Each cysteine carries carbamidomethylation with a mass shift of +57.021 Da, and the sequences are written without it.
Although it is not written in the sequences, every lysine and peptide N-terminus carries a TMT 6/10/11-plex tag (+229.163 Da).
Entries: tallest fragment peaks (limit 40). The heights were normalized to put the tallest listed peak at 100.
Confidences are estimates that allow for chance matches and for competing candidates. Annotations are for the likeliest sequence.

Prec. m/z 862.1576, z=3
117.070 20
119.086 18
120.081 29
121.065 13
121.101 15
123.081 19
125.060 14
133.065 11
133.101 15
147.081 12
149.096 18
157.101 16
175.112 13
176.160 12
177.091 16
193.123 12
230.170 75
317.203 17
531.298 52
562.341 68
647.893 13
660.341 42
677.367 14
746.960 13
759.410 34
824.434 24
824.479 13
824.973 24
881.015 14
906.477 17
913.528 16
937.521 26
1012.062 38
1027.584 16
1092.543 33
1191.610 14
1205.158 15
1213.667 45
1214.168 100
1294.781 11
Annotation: 562.341 y3 +KEG; 677.367 y4 +D; 824.434 y5 +F; 937.521 y6 +I; 1294.781 y7 +K; 647.893 y7²⁺; 746.960 y9²⁺ +VV; 913.528 y12²⁺ +FGE; 1027.584 y14²⁺ +EV; 317.203 b1 +S; 531.298 b3 +VD; 660.341 b4 +E; 759.410 b5 +V; 906.477 b6 +F; 1092.543 b8 +GE; 1191.610 b9 +V; 824.479 b11²⁺ +VK; 881.015 b12²⁺ +I; 1012.062 b14²⁺ +FD; 120.081 immonium F; 230.170 cleaved tag; 824.973 b11²⁺ isotope
Interpretation: SVDEVFGEVVKIFDKEG
Estimated confidence: very high, 99%
PTMs: only the fixed ones | Monoisotopic mass: 2583.4405 Da | Error: +4.1 ppm | Intensity explained: 61% | Protein: UMP-CMP kinase (Cmpk1, Q9DBP5) | Protein positions: 180-196 | Protein's organism: Mus musculus | Neutral mass: 2583.451 Da

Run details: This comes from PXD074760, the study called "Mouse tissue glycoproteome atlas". The specimen is from Mus musculus. Digestion enzyme: trypsin. MS2 spectra: HCD, acquired on Orbitrap Exploris 240.